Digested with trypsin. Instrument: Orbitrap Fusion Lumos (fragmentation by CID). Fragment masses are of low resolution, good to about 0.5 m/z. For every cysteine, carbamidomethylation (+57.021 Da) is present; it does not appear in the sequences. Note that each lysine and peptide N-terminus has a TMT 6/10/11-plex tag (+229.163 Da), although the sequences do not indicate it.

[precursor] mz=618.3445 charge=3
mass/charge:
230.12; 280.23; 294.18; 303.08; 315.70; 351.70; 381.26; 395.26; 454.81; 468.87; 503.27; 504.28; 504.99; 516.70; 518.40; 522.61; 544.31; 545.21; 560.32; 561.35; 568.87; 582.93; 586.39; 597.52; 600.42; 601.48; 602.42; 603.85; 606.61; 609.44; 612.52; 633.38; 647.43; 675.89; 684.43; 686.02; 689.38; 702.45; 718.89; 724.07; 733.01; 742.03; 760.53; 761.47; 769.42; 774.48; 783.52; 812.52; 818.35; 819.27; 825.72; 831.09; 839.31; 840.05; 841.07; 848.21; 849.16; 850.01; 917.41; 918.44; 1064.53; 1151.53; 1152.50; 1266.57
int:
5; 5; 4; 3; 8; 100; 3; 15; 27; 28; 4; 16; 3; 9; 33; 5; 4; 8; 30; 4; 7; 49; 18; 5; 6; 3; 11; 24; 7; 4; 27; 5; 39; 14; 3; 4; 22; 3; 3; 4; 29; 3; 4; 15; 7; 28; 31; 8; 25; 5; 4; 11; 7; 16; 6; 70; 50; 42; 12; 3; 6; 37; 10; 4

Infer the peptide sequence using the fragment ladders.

Precursor: m/z 618.3445; charge: 3+; neutral mass: 1852.012 Da.

Stepping through the y ions from the C-terminus, beginning from water plus a proton (19.018):
y? 503.27: +484.25 = a gap of unknown composition
y? 560.32: +57.05 = G
y? 689.38: +129.06 = E
y? 818.35: +128.97 = E
y? 917.41: +99.06 = V
y? 1064.53: +147.12 = F
y? 1151.53: +87.00 = S
y? 1266.57: +115.04 = D
The whole peptide (MH+) lies 586.45 above the last y ion, matching K(+229.16) with the terminal +229.16

That gives KDSFVEEG(484.25 Da); these steps do not settle the rest.

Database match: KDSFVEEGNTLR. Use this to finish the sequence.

NTLR weighs 484.276, for the gap of 484.25.
Calculated mass 1852.010 Da; observed 1852.012 Da.

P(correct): 0.99
What each peak is: b1²⁺ at 294.18; b2²⁺ at 351.70; b3²⁺ at 395.26; b4²⁺ at 468.87; y4 at 503.27; b5²⁺ at 518.40; y5 at 560.32; y5 13C at 561.35; b6²⁺ at 582.93; precursor-H2O³⁺ at 612.52; b7²⁺ at 647.43; b8²⁺ at 675.89; b2-H2O at 684.43; y6 at 689.38; b2 at 702.45; b9²⁺ at 733.01; a3 at 761.47; b10-H2O²⁺ at 774.48; b10²⁺ at 783.52; y7 at 818.35; y7 13C at 819.27; b11-H2O²⁺ at 831.09; b11²⁺ at 840.05; y8 at 917.41; y9 at 1064.53; y10 at 1151.53; y10 13C at 1152.50; y11 at 1266.57